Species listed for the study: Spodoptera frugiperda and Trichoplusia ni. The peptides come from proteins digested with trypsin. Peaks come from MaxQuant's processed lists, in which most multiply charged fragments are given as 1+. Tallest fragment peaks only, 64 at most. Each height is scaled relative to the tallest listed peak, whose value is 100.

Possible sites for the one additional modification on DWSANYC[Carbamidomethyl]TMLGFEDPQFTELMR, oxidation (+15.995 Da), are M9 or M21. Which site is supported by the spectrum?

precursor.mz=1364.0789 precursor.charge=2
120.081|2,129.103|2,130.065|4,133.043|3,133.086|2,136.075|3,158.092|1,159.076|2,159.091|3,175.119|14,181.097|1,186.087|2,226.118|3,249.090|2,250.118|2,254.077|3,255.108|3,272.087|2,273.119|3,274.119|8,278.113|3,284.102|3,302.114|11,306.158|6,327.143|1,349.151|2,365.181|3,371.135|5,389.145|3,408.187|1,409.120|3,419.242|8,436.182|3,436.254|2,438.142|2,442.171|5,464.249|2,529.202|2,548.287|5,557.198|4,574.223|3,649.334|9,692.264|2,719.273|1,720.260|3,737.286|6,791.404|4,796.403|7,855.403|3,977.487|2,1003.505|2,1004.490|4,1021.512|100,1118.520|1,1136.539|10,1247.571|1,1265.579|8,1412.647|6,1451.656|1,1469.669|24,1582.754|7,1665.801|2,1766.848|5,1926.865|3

A modification at M9 accounts for y8 at 1021.512, y9 at 1136.539 and y12 at 1469.669, whereas one at M21 does not. The site turns out to be M9: DWSANYC[Carbamidomethyl]TM[Oxidation]LGFEDPQFTELMR.

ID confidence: 99%
Annotation:
y1 +R: 175.119
y2 +M: 306.158
y3 +L: 419.242
y4 +E: 548.287
y5 +T: 649.334
y6 +F: 796.403
y8 +PQ: 1021.512
y9 +D: 1136.539
y10 +E: 1265.579
y11 +F: 1412.647
y12 +G: 1469.669
y13 +L: 1582.754
b2 +DW: 302.114
b3 +S: 389.145
b5 +AN: 574.223
b6 +Y: 737.286
y1-NH3: 158.092
y8-H2O: 1003.505
y8-NH3: 1004.490
y9-H2O: 1118.520
y10-H2O: 1247.571
y12-H2O: 1451.656
y14-CH4SO: 1665.801
y15-CH4SO: 1766.848
y16-CH4SO: 1926.865
b2-H2O: 284.102
b3-H2O: 371.135
b4-H2O: 442.171
b5-NH3: 557.198
b6-H2O: 719.273
b6-NH3: 720.260
a2: 274.119
internal SA: 159.076
internal AN: 186.087
internal PQ: 226.118
internal TM[Oxidation]: 249.090
internal NY-CO: 250.118
internal SAN-H2O: 255.108
internal SAN: 273.119
internal NY: 278.113
internal ANY: 349.151
internal C[Carbamidomethyl]TM[Oxidation]: 409.120
internal SANY: 436.182
internal NYC[Carbamidomethyl]: 438.142
imm. F: 120.081
imm. C(cam): 133.043
imm. Y: 136.075
imm. W: 159.091